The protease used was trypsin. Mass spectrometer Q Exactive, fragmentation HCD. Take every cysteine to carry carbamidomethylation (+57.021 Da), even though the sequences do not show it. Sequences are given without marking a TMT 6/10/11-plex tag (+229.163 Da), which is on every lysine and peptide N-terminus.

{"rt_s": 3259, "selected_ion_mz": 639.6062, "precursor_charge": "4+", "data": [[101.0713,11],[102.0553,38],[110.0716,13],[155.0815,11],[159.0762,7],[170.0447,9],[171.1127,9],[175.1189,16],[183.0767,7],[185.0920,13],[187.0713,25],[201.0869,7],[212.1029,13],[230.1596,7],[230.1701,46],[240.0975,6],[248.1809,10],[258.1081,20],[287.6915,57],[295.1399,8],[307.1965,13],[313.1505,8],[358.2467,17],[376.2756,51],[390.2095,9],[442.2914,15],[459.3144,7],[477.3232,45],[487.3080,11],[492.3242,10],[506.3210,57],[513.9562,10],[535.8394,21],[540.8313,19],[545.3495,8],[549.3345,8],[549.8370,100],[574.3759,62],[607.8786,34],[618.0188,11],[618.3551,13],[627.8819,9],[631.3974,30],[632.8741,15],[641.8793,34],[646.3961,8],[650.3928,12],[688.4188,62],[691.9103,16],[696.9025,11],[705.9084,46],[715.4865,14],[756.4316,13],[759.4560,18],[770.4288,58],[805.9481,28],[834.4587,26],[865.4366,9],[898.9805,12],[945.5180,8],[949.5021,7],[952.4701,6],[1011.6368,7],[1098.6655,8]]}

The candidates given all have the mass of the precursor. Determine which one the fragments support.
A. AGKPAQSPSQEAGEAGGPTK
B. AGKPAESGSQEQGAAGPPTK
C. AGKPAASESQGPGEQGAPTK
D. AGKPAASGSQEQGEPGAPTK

The answer is A, AGKPAQSPSQEAGEAGGPTK. The number of matched b and y ions is 21 for A, 7 for B, 8 for C and 9 for D.

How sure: 99%
Peak labels:
- 376.2756: y(1)
- 477.3232: y(2)
- 574.3759: y(3)
- 287.6915: y(3)^2
- 631.3974: y(4)
- 688.4188: y(5)
- 759.4560: y(6)
- 945.5180: y(8)
- 715.4865: b(3)
- 358.2467: b(3)^2
- 442.2914: b(5)^2
- 1011.6368: b(6)
- 506.3210: b(6)^2
- 1098.6655: b(7)
- 549.8370: b(7)^2
- 641.8793: b(9)^2
- 705.9084: b(10)^2
- 770.4288: b(11)^2
- 805.9481: b(12)^2
- 834.4587: b(13)^2
- 898.9805: b(14)^2
- 459.3144: y(2)-18
- 230.1596: y(2)-18^2
- 307.1965: y(4)-18^2
- 540.8313: b(7)-18^2
- 632.8741: b(9)-18^2
- 696.9025: b(10)-18^2
- 155.0815: int(GP)
- 159.0762: int(GE-28)
- 183.0767: int(EA-18)
- 185.0920: int(SP)
- 187.0713: int(GE)
- 201.0869: int(EA)
- 212.1029: int(GGP)
- 240.0975: int(QE-18)
- 258.1081: int(QE)
- 295.1399: int(QSP-18)
- 313.1505: int(QSP)
- 101.0713: immonium Q
- 102.0553: immonium E
- 230.1701: whole tag